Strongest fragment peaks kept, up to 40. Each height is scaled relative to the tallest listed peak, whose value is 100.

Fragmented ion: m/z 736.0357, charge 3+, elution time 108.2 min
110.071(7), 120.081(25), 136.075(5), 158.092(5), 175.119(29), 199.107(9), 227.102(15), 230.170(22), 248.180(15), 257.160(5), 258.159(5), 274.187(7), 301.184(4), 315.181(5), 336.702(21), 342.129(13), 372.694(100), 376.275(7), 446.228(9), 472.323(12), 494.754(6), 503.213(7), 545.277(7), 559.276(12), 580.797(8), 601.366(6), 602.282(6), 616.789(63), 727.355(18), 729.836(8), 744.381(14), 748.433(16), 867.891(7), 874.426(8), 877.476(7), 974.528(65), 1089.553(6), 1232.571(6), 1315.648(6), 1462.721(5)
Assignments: 372.694 b4 2+, 974.528 y8, 616.789 b8 2+, 175.119 y1, 120.081 imm(F), 230.170 cleaved tag, 727.355 b4-NH3, 748.433 y6, 227.102 int PE, 744.381 b4, 342.129 int PED, 559.276 b7 2+, 472.323 y4, 446.228 b5 2+, 199.107 int PE-CO, 729.836 b10 2+, 874.426 b5-NH3, 867.891 b12 2+, 503.213 int PEFE, 545.277 y9 2+, 877.476 y7, 274.187 y2, 601.366 y5, 1089.553 y9, 1232.571 b8, 602.282 int PEFEV, 494.754 b6 2+, 1315.648 y11, 315.181 b3 2+, 258.159 b2 2+, 257.160 y2-NH3, 1462.721 y12, 158.092 y1-NH3, 301.184 y5 2+
Shortlist:
- [TMT6plex]-ERNDFPEDPEFEVVVR: high
Modifications: a TMT 6/10/11-plex tag on the N-terminus | Calculated mass: 2205.0905 Da | Mass error: -2.4 ppm | Intensity explained: 89% | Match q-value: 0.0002 | Observed mass: 2205.085 Da

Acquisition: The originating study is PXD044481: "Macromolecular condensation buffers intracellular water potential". Sample source (organism): Mus musculus. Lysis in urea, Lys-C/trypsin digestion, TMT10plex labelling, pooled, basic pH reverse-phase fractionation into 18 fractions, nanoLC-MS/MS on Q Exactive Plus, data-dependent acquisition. Experimental condition: material: primary lung fibroblasts; tmt channels: control, hypoosmotic, hyperosmotic, low temperature, high temperature (duplicates) mixed in one run. Enzyme used for proteolysis: trypsin. Peptide fragmentation: HCD.